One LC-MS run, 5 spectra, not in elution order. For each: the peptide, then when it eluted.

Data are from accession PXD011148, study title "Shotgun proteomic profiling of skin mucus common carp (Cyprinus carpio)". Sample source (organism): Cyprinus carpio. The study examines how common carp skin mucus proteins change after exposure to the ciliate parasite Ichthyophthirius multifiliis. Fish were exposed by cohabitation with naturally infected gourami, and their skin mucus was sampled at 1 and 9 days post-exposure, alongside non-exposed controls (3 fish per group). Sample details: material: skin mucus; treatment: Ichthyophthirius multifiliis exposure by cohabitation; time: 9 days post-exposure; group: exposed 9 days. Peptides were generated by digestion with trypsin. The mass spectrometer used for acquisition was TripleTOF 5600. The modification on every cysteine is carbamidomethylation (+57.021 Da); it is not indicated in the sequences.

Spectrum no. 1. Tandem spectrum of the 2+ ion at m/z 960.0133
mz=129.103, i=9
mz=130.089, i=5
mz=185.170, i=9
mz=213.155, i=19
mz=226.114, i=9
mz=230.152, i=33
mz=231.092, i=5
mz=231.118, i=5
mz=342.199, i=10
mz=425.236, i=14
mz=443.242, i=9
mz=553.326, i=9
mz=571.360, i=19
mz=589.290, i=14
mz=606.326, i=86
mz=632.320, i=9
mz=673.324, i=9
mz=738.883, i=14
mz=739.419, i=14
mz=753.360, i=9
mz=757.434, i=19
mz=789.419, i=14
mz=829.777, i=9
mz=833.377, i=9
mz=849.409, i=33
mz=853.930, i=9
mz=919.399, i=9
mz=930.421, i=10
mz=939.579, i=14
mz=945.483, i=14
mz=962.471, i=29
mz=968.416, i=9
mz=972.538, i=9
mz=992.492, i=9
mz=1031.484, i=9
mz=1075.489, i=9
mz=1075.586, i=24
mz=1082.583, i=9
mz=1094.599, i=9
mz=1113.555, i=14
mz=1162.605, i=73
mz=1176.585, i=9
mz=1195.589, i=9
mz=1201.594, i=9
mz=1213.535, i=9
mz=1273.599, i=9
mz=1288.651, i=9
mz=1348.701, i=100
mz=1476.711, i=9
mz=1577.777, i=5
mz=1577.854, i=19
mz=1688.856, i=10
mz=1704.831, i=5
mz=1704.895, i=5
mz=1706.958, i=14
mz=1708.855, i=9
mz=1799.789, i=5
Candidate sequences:
- VLETKWSLLQDQTTTR, probability 99%
Identified fragments:
mz=129.103, i=9, label=unassigned
mz=130.089, i=5, label=unassigned
mz=185.170, i=9, label=unassigned
mz=213.155, i=19, label=unassigned
mz=226.114, i=9, label=unassigned
mz=230.152, i=33, label=int. TK
mz=231.092, i=5, label=unassigned
mz=231.118, i=5, label=unassigned
mz=342.199, i=10, label=b3
mz=425.236, i=14, label=b4-H2O
mz=443.242, i=9, label=b4
mz=553.326, i=9, label=b5-H2O
mz=571.360, i=19, label=unassigned
mz=589.290, i=14, label=y5-NH3
mz=606.326, i=86, label=y5
mz=632.320, i=9, label=unassigned
mz=673.324, i=9, label=unassigned
mz=738.883, i=14, label=y12++
mz=739.419, i=14, label=b6-H2O
mz=753.360, i=9, label=unassigned
mz=757.434, i=19, label=b6
mz=789.419, i=14, label=y13++
mz=829.777, i=9, label=unassigned
mz=833.377, i=9, label=unassigned
mz=849.409, i=33, label=y7
mz=853.930, i=9, label=y14++
mz=919.399, i=9, label=unassigned
mz=930.421, i=10, label=unassigned
mz=939.579, i=14, label=unassigned
mz=945.483, i=14, label=unassigned
mz=962.471, i=29, label=y8
mz=968.416, i=9, label=unassigned
mz=972.538, i=9, label=unassigned
mz=992.492, i=9, label=unassigned
mz=1031.484, i=9, label=unassigned
mz=1075.489, i=9, label=unassigned
mz=1075.586, i=24, label=y9
mz=1082.583, i=9, label=unassigned
mz=1094.599, i=9, label=unassigned
mz=1113.555, i=14, label=unassigned
mz=1162.605, i=73, label=y10
mz=1176.585, i=9, label=unassigned
mz=1195.589, i=9, label=unassigned
mz=1201.594, i=9, label=unassigned
mz=1213.535, i=9, label=unassigned
mz=1273.599, i=9, label=unassigned
mz=1288.651, i=9, label=unassigned
mz=1348.701, i=100, label=y11
mz=1476.711, i=9, label=unassigned
mz=1577.777, i=5, label=unassigned
mz=1577.854, i=19, label=y13
mz=1688.856, i=10, label=y14-H2O
mz=1704.831, i=5, label=unassigned
mz=1704.895, i=5, label=unassigned
mz=1706.958, i=14, label=unassigned
mz=1708.855, i=9, label=unassigned
mz=1799.789, i=5, label=unassigned
tR = 50.1 min

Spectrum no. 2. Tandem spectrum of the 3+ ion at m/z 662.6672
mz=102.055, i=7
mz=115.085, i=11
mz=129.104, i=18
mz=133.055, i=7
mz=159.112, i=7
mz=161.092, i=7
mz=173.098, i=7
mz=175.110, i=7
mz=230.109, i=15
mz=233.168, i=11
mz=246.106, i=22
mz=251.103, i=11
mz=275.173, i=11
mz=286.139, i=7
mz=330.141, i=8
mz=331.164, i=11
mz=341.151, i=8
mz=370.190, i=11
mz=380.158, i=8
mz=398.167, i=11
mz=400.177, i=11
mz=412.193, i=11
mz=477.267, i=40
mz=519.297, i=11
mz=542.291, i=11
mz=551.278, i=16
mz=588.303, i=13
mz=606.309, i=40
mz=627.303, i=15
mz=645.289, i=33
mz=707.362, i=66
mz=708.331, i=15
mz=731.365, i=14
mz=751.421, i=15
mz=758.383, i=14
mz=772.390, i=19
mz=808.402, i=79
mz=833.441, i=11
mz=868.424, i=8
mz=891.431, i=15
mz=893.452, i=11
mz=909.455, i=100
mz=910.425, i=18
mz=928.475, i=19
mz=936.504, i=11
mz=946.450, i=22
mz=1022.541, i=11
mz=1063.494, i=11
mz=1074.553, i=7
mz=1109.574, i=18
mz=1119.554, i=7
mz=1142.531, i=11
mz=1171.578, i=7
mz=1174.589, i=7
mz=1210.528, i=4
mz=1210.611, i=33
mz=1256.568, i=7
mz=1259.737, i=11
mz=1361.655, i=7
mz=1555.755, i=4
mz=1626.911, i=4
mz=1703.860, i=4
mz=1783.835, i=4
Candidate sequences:
- SGTSTQTITSITTTETTQK, probability 99%
Identified fragments:
mz=102.055, i=7, label=imm E
mz=115.085, i=11, label=unassigned
mz=129.104, i=18, label=y1-H2O
mz=133.055, i=7, label=unassigned
mz=159.112, i=7, label=unassigned
mz=161.092, i=7, label=unassigned
mz=173.098, i=7, label=unassigned
mz=175.110, i=7, label=unassigned
mz=230.109, i=15, label=unassigned
mz=233.168, i=11, label=unassigned
mz=246.106, i=22, label=b3
mz=251.103, i=11, label=unassigned
mz=275.173, i=11, label=y2
mz=286.139, i=7, label=unassigned
mz=330.141, i=8, label=unassigned
mz=331.164, i=11, label=int. TQT
mz=341.151, i=8, label=unassigned
mz=370.190, i=11, label=unassigned
mz=380.158, i=8, label=unassigned
mz=398.167, i=11, label=unassigned
mz=400.177, i=11, label=unassigned
mz=412.193, i=11, label=unassigned
mz=477.267, i=40, label=y4
mz=519.297, i=11, label=unassigned
mz=542.291, i=11, label=unassigned
mz=551.278, i=16, label=unassigned
mz=588.303, i=13, label=y5-H2O
mz=606.309, i=40, label=y5
mz=627.303, i=15, label=unassigned
mz=645.289, i=33, label=b7-H2O
mz=707.362, i=66, label=y6
mz=708.331, i=15, label=unassigned
mz=731.365, i=14, label=unassigned
mz=751.421, i=15, label=unassigned
mz=758.383, i=14, label=unassigned
mz=772.390, i=19, label=unassigned
mz=808.402, i=79, label=y7
mz=833.441, i=11, label=unassigned
mz=868.424, i=8, label=unassigned
mz=891.431, i=15, label=y8-H2O
mz=893.452, i=11, label=unassigned
mz=909.455, i=100, label=y8
mz=910.425, i=18, label=unassigned
mz=928.475, i=19, label=unassigned
mz=936.504, i=11, label=unassigned
mz=946.450, i=22, label=b10-H2O
mz=1022.541, i=11, label=y9
mz=1063.494, i=11, label=unassigned
mz=1074.553, i=7, label=unassigned
mz=1109.574, i=18, label=y10
mz=1119.554, i=7, label=unassigned
mz=1142.531, i=11, label=unassigned
mz=1171.578, i=7, label=unassigned
mz=1174.589, i=7, label=unassigned
mz=1210.528, i=4, label=unassigned
mz=1210.611, i=33, label=y11
mz=1256.568, i=7, label=unassigned
mz=1259.737, i=11, label=unassigned
mz=1361.655, i=7, label=unassigned
mz=1555.755, i=4, label=unassigned
mz=1626.911, i=4, label=unassigned
mz=1703.860, i=4, label=unassigned
mz=1783.835, i=4, label=unassigned
tR = 30.9 min

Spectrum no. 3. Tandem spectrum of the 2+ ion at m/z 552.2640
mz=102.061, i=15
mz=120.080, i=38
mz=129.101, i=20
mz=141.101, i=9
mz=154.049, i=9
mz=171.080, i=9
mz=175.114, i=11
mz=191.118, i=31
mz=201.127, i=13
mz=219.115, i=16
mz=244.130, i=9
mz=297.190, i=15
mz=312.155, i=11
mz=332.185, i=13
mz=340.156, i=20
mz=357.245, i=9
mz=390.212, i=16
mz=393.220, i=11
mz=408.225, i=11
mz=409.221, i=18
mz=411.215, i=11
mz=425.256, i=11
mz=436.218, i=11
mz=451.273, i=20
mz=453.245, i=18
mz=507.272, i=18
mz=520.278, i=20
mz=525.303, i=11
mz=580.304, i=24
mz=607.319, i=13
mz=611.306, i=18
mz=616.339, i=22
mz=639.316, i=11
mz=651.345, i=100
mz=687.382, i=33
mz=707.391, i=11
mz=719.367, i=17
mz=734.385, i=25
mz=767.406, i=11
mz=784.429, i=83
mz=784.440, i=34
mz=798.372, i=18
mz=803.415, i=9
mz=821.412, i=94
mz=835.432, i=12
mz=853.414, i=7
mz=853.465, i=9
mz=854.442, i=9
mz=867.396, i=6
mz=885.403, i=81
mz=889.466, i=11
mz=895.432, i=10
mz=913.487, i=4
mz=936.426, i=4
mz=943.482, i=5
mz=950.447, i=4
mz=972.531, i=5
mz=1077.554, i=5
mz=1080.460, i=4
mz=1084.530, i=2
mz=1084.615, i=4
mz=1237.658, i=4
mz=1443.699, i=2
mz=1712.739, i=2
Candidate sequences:
- AFSM[Oxidation]AEYLR, probability 99%
Identified fragments:
mz=102.061, i=15, label=unassigned
mz=120.080, i=38, label=imm F
mz=129.101, i=20, label=unassigned
mz=141.101, i=9, label=unassigned
mz=154.049, i=9, label=unassigned
mz=171.080, i=9, label=unassigned
mz=175.114, i=11, label=unassigned
mz=191.118, i=31, label=a2
mz=201.127, i=13, label=unassigned
mz=219.115, i=16, label=b2
mz=244.130, i=9, label=unassigned
mz=297.190, i=15, label=unassigned
mz=312.155, i=11, label=unassigned
mz=332.185, i=13, label=unassigned
mz=340.156, i=20, label=unassigned
mz=357.245, i=9, label=unassigned
mz=390.212, i=16, label=unassigned
mz=393.220, i=11, label=unassigned
mz=408.225, i=11, label=unassigned
mz=409.221, i=18, label=unassigned
mz=411.215, i=11, label=unassigned
mz=425.256, i=11, label=unassigned
mz=436.218, i=11, label=unassigned
mz=451.273, i=20, label=y3
mz=453.245, i=18, label=unassigned
mz=507.272, i=18, label=unassigned
mz=520.278, i=20, label=unassigned
mz=525.303, i=11, label=unassigned
mz=580.304, i=24, label=y4
mz=607.319, i=13, label=unassigned
mz=611.306, i=18, label=unassigned
mz=616.339, i=22, label=unassigned
mz=639.316, i=11, label=unassigned
mz=651.345, i=100, label=y5
mz=687.382, i=33, label=unassigned
mz=707.391, i=11, label=unassigned
mz=719.367, i=17, label=unassigned
mz=734.385, i=25, label=y6-CH4SO
mz=767.406, i=11, label=unassigned
mz=784.429, i=83, label=unassigned
mz=784.440, i=34, label=unassigned
mz=798.372, i=18, label=y6
mz=803.415, i=9, label=unassigned
mz=821.412, i=94, label=y7-CH4SO
mz=835.432, i=12, label=unassigned
mz=853.414, i=7, label=unassigned
mz=853.465, i=9, label=unassigned
mz=854.442, i=9, label=unassigned
mz=867.396, i=6, label=y7-H2O
mz=885.403, i=81, label=y7
mz=889.466, i=11, label=unassigned
mz=895.432, i=10, label=unassigned
mz=913.487, i=4, label=unassigned
mz=936.426, i=4, label=unassigned
mz=943.482, i=5, label=unassigned
mz=950.447, i=4, label=unassigned
mz=972.531, i=5, label=unassigned
mz=1077.554, i=5, label=unassigned
mz=1080.460, i=4, label=unassigned
mz=1084.530, i=2, label=unassigned
mz=1084.615, i=4, label=unassigned
mz=1237.658, i=4, label=unassigned
mz=1443.699, i=2, label=unassigned
mz=1712.739, i=2, label=unassigned
tR = 28.5 min

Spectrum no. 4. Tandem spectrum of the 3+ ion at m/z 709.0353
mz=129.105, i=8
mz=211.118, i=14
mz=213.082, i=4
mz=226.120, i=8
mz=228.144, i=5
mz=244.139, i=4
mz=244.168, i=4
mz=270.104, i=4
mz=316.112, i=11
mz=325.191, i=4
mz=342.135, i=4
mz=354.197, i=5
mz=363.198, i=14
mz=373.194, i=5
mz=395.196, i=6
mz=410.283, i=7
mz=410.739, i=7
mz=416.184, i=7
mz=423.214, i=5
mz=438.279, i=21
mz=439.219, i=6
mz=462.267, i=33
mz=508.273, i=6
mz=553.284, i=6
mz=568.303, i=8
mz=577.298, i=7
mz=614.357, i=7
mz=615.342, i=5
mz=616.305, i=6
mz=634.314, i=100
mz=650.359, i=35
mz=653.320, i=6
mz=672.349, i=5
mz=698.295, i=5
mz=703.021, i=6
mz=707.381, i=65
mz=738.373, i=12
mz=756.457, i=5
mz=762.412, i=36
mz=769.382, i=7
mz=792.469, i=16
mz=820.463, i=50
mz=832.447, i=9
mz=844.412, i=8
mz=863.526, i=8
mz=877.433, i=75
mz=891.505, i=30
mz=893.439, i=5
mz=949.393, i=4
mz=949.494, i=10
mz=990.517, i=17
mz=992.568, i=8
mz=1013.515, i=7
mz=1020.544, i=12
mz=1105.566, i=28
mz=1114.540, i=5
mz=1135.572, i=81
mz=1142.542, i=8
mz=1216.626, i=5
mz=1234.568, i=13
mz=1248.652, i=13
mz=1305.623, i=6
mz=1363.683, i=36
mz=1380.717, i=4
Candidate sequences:
- ARPLPDGLAEDIDKGDVTSR, probability 99%
Identified fragments:
mz=129.105, i=8, label=unassigned
mz=211.118, i=14, label=b2-NH3
mz=213.082, i=4, label=unassigned
mz=226.120, i=8, label=unassigned
mz=228.144, i=5, label=b2
mz=244.139, i=4, label=y2-H2O
mz=244.168, i=4, label=unassigned
mz=270.104, i=4, label=unassigned
mz=316.112, i=11, label=int. AED
mz=325.191, i=4, label=unassigned
mz=342.135, i=4, label=unassigned
mz=354.197, i=5, label=b7++
mz=363.198, i=14, label=y3
mz=373.194, i=5, label=y7-NH3++
mz=395.196, i=6, label=unassigned
mz=410.283, i=7, label=a4
mz=410.739, i=7, label=b8++
mz=416.184, i=7, label=unassigned
mz=423.214, i=5, label=unassigned
mz=438.279, i=21, label=b4
mz=439.219, i=6, label=y8++
mz=462.267, i=33, label=y4
mz=508.273, i=6, label=unassigned
mz=553.284, i=6, label=y10++
mz=568.303, i=8, label=unassigned
mz=577.298, i=7, label=y5
mz=614.357, i=7, label=unassigned
mz=615.342, i=5, label=unassigned
mz=616.305, i=6, label=y6-H2O
mz=634.314, i=100, label=y6
mz=650.359, i=35, label=b6
mz=653.320, i=6, label=y12++
mz=672.349, i=5, label=unassigned
mz=698.295, i=5, label=unassigned
mz=703.021, i=6, label=parent-H2O+++
mz=707.381, i=65, label=b7
mz=738.373, i=12, label=y14++
mz=756.457, i=5, label=unassigned
mz=762.412, i=36, label=y7
mz=769.382, i=7, label=unassigned
mz=792.469, i=16, label=a8
mz=820.463, i=50, label=b8
mz=832.447, i=9, label=unassigned
mz=844.412, i=8, label=y16++
mz=863.526, i=8, label=unassigned
mz=877.433, i=75, label=y8
mz=891.505, i=30, label=b9
mz=893.439, i=5, label=unassigned
mz=949.393, i=4, label=unassigned
mz=949.494, i=10, label=y18++
mz=990.517, i=17, label=y9
mz=992.568, i=8, label=unassigned
mz=1013.515, i=7, label=unassigned
mz=1020.544, i=12, label=b10
mz=1105.566, i=28, label=y10
mz=1114.540, i=5, label=unassigned
mz=1135.572, i=81, label=b11
mz=1142.542, i=8, label=unassigned
mz=1216.626, i=5, label=unassigned
mz=1234.568, i=13, label=y11
mz=1248.652, i=13, label=b12
mz=1305.623, i=6, label=y12
mz=1363.683, i=36, label=b13
mz=1380.717, i=4, label=unassigned
tR = 40.5 min

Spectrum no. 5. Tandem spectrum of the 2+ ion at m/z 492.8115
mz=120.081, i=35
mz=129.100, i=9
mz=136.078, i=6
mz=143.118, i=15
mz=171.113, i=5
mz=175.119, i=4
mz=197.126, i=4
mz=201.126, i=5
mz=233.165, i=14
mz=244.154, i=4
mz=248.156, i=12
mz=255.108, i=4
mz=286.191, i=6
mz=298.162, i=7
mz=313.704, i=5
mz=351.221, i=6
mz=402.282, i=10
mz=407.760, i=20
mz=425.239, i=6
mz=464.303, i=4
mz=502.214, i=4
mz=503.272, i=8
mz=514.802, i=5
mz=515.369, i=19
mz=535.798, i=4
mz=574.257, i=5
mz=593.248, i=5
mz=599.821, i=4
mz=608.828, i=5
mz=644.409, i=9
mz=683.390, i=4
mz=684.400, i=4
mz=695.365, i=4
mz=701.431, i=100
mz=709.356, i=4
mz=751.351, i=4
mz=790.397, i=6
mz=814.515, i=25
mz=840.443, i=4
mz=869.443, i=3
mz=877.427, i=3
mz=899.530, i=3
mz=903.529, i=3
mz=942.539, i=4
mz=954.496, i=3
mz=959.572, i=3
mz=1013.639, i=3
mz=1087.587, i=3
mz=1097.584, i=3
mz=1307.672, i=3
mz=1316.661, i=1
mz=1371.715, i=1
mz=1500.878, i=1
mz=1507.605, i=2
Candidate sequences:
- GLIGEIVKR, probability 99%
Identified fragments:
mz=120.081, i=35, label=unassigned
mz=129.100, i=9, label=unassigned
mz=136.078, i=6, label=unassigned
mz=143.118, i=15, label=a2
mz=171.113, i=5, label=b2
mz=175.119, i=4, label=y1
mz=197.126, i=4, label=unassigned
mz=201.126, i=5, label=unassigned
mz=233.165, i=14, label=unassigned
mz=244.154, i=4, label=unassigned
mz=248.156, i=12, label=unassigned
mz=255.108, i=4, label=unassigned
mz=286.191, i=6, label=y2-NH3
mz=298.162, i=7, label=unassigned
mz=313.704, i=5, label=y5-H2O++
mz=351.221, i=6, label=y6++
mz=402.282, i=10, label=y3
mz=407.760, i=20, label=y7++
mz=425.239, i=6, label=unassigned
mz=464.303, i=4, label=y8++
mz=502.214, i=4, label=unassigned
mz=503.272, i=8, label=unassigned
mz=514.802, i=5, label=unassigned
mz=515.369, i=19, label=y4
mz=535.798, i=4, label=unassigned
mz=574.257, i=5, label=unassigned
mz=593.248, i=5, label=unassigned
mz=599.821, i=4, label=unassigned
mz=608.828, i=5, label=unassigned
mz=644.409, i=9, label=y5
mz=683.390, i=4, label=unassigned
mz=684.400, i=4, label=y6-NH3
mz=695.365, i=4, label=unassigned
mz=701.431, i=100, label=y6
mz=709.356, i=4, label=unassigned
mz=751.351, i=4, label=unassigned
mz=790.397, i=6, label=unassigned
mz=814.515, i=25, label=y7
mz=840.443, i=4, label=unassigned
mz=869.443, i=3, label=unassigned
mz=877.427, i=3, label=unassigned
mz=899.530, i=3, label=unassigned
mz=903.529, i=3, label=unassigned
mz=942.539, i=4, label=unassigned
mz=954.496, i=3, label=unassigned
mz=959.572, i=3, label=unassigned
mz=1013.639, i=3, label=unassigned
mz=1087.587, i=3, label=unassigned
mz=1097.584, i=3, label=unassigned
mz=1307.672, i=3, label=unassigned
mz=1316.661, i=1, label=unassigned
mz=1371.715, i=1, label=unassigned
mz=1500.878, i=1, label=unassigned
mz=1507.605, i=2, label=unassigned
tR = 34.8 min